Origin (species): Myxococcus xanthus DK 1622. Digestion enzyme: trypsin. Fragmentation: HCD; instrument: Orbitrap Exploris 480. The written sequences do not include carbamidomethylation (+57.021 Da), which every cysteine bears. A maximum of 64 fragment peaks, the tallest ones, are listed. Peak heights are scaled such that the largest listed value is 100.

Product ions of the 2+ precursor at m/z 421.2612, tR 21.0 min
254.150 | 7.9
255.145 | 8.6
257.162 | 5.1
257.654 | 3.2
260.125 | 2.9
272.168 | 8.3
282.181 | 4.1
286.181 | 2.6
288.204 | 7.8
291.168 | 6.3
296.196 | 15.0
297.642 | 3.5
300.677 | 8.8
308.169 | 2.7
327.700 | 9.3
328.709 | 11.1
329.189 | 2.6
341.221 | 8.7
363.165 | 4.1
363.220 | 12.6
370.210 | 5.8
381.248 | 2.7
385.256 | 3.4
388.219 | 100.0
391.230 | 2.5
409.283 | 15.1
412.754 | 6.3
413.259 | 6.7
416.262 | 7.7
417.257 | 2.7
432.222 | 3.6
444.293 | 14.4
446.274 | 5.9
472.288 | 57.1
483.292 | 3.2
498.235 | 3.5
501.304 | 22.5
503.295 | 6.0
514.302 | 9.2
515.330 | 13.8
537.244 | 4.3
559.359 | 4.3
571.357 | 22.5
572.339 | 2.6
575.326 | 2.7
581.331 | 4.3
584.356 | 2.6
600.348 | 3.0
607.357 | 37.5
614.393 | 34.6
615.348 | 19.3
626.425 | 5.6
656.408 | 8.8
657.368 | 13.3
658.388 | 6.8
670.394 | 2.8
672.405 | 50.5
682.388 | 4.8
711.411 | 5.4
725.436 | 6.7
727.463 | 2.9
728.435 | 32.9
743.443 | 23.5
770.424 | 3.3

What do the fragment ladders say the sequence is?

The precursor, m/z 421.2612 with charge state 2+, has neutral mass 840.508 Da.

In the y series, reading runs from the C-terminus and begins at water plus a proton (19.018):
y? 291.168: +272.150 = unidentified residues
y? 388.219: +97.051 = P
y? 501.304: +113.085 = L/I
y? 614.393: +113.089 = L/I
y? 728.435: +114.042 = N
From the final y ion to the whole peptide (MH+): 113.08 = L/I

So far the sequence reads LNLLP[272.150], with masses in place of the unread parts. L stands for leucine or isoleucine, which have the same mass.

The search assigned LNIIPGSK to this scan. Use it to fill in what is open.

Gap 272.150 -> GSK (272.148)
Its calculated mass is 840.507 Da, and the precursor gives 840.508.

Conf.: confident, 99%
Fragment ions:
  291.168 y3
  341.221 b3
  370.210 y4-H2O
  388.219 y4
  412.754 p-NH3++
  483.292 y5-H2O
  501.304 y5
  614.393 y6
  711.411 y7-NH3
  728.435 y7